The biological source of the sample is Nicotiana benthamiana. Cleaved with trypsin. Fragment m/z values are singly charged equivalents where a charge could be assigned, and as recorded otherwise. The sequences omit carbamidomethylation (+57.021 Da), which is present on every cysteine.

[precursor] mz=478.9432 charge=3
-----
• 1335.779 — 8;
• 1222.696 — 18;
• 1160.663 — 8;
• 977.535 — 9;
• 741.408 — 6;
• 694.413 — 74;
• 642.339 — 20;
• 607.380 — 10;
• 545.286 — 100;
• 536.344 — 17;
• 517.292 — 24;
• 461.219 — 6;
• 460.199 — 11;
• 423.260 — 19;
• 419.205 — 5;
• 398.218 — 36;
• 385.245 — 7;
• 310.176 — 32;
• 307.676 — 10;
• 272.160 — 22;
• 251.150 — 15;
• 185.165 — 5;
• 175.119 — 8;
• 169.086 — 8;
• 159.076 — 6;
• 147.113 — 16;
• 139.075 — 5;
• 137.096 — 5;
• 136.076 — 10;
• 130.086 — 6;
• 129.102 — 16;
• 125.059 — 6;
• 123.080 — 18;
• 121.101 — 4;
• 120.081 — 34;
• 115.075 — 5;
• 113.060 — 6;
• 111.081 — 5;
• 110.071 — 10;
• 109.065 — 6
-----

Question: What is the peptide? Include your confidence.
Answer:
- IHFFPVSALLYK	near certain

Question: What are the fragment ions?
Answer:
ion	m/z
y1 +K	147.113
y2 +Y	310.176
y3 +L	423.260
y4 +L	536.344
y5 +A	607.380
y6 +S	694.413
b2 +IH	251.150
b3 +F	398.218
b4 +F	545.286
b5 +P	642.339
b6 +V	741.408
y1-H2O	129.102
y1-NH3	130.086
a4	517.292
int SA	159.076
int SAL	272.160
int SALL	385.245
H immonium	110.071
F immonium	120.081
Y immonium	136.076

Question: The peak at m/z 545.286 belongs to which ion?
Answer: Peak at m/z 545.286, assigned b4: the first 4 residues (IHFF), charge 1+.